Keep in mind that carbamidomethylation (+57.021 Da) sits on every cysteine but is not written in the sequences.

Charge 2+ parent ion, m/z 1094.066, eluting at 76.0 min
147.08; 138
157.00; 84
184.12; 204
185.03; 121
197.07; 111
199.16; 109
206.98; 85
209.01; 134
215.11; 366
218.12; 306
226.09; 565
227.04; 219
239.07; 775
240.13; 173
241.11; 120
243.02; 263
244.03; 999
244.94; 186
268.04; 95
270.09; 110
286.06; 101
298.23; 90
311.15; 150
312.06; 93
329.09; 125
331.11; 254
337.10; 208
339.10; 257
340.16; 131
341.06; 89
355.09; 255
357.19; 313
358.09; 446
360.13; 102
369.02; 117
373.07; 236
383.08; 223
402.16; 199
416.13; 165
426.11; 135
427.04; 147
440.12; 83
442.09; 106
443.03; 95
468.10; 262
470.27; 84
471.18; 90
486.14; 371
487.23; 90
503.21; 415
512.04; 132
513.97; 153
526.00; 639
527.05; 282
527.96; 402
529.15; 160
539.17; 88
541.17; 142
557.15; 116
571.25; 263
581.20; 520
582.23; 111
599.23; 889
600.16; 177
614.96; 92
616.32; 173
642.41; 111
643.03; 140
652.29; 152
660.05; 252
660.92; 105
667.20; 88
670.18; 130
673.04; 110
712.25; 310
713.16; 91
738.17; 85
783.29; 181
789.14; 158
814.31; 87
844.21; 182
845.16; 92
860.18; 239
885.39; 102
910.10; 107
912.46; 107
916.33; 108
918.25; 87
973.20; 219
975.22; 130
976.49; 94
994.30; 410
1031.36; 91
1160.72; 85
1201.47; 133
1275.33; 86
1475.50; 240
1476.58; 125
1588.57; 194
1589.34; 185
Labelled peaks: 147.08 y_1; 215.11 a_2; 218.12 y_2; 243.02 b_2; 331.11 y_3; 358.09 b_3; 402.16 y_4; 468.10 b_4-H2O; 486.14 b_4; 487.23 b_4 M+1; 503.21 y_5; 571.25 a_5; 581.20 b_5-H2O or y_11^2+; 599.23 b_5; 600.16 b_5 M+1; 616.32 y_6; 712.25 b_6; 713.16 b_6 M+1; 783.29 b_7; 912.46 b_8; 916.33 y_9; 1031.36 y_10; 1475.50 y_14; 1476.58 y_14 M+1; 1588.57 y_15
First choice: LEDKILAEDEDGNEITALAK
Probability: 0.99
Also possible: none
Calculated mass: 2186.0954 Da; Share of listed intensity explained: 33%; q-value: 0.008; From protein: Putative major head protein (ORF122, F1D1E5); Observed mass: 2186.117 Da; Residues the ladder does not order: L1-E2, D9-E10, G12-E14

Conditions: Organisms in this study: Vibrio cholerae O1 biovar El Tor str. N16961 and Vibrio phage ICP1_2006_E. Sample details: strain: ICP1_2006_Dha_E deltaCRISPR deltacas2-3; material: purified ICP1 virions; genotype: PLE-negative host; treatment: infection with ICP1_2006_Dha_E deltaCRISPR deltacas2-3 at MOI 2.5. Digested with trypsin. Spectra were recorded on Orbitrap Fusion Lumos using HCD fragmentation. Fragment masses are of low resolution, good to about 0.5 m/z.